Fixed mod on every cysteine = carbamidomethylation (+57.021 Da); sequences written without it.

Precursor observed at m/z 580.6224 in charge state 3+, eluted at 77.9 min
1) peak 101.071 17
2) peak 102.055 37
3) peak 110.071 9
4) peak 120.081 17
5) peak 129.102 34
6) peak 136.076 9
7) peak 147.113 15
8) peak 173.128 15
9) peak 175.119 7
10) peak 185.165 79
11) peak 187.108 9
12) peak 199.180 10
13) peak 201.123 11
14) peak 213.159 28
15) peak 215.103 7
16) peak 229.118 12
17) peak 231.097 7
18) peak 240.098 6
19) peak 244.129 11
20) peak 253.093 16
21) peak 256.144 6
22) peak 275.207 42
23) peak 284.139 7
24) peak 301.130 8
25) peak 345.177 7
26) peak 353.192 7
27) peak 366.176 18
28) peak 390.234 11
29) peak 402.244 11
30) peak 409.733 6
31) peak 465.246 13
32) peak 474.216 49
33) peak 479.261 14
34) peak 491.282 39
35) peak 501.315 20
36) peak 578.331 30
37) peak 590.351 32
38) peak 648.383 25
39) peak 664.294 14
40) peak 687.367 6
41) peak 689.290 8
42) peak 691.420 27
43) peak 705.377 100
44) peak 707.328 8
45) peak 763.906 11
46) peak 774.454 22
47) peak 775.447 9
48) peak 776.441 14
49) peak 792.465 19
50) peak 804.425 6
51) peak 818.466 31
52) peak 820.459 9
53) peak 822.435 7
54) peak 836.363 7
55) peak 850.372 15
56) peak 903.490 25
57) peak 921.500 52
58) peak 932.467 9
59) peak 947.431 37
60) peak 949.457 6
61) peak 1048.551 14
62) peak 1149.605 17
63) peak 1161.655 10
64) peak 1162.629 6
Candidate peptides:
  YHFTSAEQQFVNLR [90%]
Chemical formula: C79H114N22O23; Matched intensity: 15%; Bond coverage: 7 of 13; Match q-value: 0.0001; Measured neutral mass: 1738.845 Da
Explained peaks:
1) peak 101.071 17 (immonium Q)
2) peak 102.055 37 (immonium E)
3) peak 110.071 9 (immonium H)
4) peak 120.081 17 (immonium F)
5) peak 129.102 34 (?)
6) peak 136.076 9 (immonium Y)
7) peak 147.113 15 (?)
8) peak 173.128 15 (?)
9) peak 175.119 7 (y1)
10) peak 185.165 79 (?)
11) peak 187.108 9 (?)
12) peak 199.180 10 (?)
13) peak 201.123 11 (?)
14) peak 213.159 28 (?)
15) peak 215.103 7 (?)
16) peak 229.118 12 (?)
17) peak 231.097 7 (?)
18) peak 240.098 6 (?)
19) peak 244.129 11 (?)
20) peak 253.093 16 (?)
21) peak 256.144 6 (?)
22) peak 275.207 42 (?)
23) peak 284.139 7 (?)
24) peak 301.130 8 (b2)
25) peak 345.177 7 (?)
26) peak 353.192 7 (?)
27) peak 366.176 18 (?)
28) peak 390.234 11 (?)
29) peak 402.244 11 (y3)
30) peak 409.733 6 (?)
31) peak 465.246 13 (?)
32) peak 474.216 49 (?)
33) peak 479.261 14 (?)
34) peak 491.282 39 (?)
35) peak 501.315 20 (y4)
36) peak 578.331 30 (?)
37) peak 590.351 32 (?)
38) peak 648.383 25 (y5)
39) peak 664.294 14 (?)
40) peak 687.367 6 (?)
41) peak 689.290 8 (?)
42) peak 691.420 27 (?)
43) peak 705.377 100 (?)
44) peak 707.328 8 (?)
45) peak 763.906 11 (?)
46) peak 774.454 22 (?)
47) peak 775.447 9 (?)
48) peak 776.441 14 (y6)
49) peak 792.465 19 (?)
50) peak 804.425 6 (?)
51) peak 818.466 31 (?)
52) peak 820.459 9 (?)
53) peak 822.435 7 (?)
54) peak 836.363 7 (b7)
55) peak 850.372 15 (?)
56) peak 903.490 25 (?)
57) peak 921.500 52 (?)
58) peak 932.467 9 (?)
59) peak 947.431 37 (?)
60) peak 949.457 6 (?)
61) peak 1048.551 14 (?)
62) peak 1149.605 17 (?)
63) peak 1161.655 10 (?)
64) peak 1162.629 6 (?)
Probably mixed in: VIDHLLTEIDVTDKK (3+, m/z 580.32): y1 147.113, b2 213.159, y2 275.207, y3 390.234, b4 465.246, y4 491.282, b5 578.331, y5 590.351, y6 705.377, b7 792.465, y7 818.466, b8 921.500, y9 1048.551

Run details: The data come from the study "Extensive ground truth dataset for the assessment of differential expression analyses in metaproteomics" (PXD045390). For digestion, trypsin was used. The peptide ions were fragmented by HCD; the mass spectrometer was Orbitrap Exploris 480.